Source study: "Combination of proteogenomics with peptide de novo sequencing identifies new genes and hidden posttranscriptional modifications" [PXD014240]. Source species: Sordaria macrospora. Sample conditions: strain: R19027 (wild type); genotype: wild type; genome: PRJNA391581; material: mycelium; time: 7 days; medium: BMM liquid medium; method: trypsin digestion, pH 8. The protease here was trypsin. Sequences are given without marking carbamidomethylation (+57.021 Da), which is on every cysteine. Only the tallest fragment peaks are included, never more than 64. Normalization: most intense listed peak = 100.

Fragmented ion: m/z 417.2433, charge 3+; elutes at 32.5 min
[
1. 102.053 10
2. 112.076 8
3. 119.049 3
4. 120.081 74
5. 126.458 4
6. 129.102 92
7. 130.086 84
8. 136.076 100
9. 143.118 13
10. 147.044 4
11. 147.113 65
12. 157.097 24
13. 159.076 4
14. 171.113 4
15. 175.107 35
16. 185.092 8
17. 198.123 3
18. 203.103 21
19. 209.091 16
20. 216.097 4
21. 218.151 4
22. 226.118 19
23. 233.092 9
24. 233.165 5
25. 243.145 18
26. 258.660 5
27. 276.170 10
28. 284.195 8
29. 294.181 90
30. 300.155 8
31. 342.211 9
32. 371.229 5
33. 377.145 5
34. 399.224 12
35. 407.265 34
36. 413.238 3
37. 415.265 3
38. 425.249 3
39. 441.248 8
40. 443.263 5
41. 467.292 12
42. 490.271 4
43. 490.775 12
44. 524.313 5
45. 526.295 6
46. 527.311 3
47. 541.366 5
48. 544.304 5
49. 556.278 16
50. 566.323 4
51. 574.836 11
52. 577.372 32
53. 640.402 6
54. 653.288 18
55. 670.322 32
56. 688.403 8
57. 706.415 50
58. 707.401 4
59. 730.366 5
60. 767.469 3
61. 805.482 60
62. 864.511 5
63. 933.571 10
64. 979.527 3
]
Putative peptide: TTNKVEGIIFK [99%]
Calculated monoisotopic mass: 1248.7078 Da | Intensity explained: 69% | Backbone bonds with an ion: 10 of 10 | Measured neutral mass: 1248.708 Da
Matched peaks:
147.113 → y1
294.181 → y2
407.265 → y3
577.372 → y5
706.415 → y6
805.482 → y7
933.571 → y8
467.292 → y8++
524.313 → y9++
574.836 → y10++
203.103 → b2
544.304 → b5
730.366 → b7
129.102 → y1-H2O
130.086 → y1-NH3
276.170 → y2-H2O
688.403 → y6-H2O
566.323 → y10-NH3++
185.092 → b2-H2O
526.295 → b5-H2O
175.107 → a2
143.118 → internal-GI-CO
171.113 → internal-GI
216.097 → internal-TN
243.145 → internal-NK
284.195 → internal-GII
300.155 → internal-EGI
342.211 → internal-NKV
399.224 → internal-VEGI
413.238 → internal-EGII
443.263 → internal-TNKV
120.081 → imm F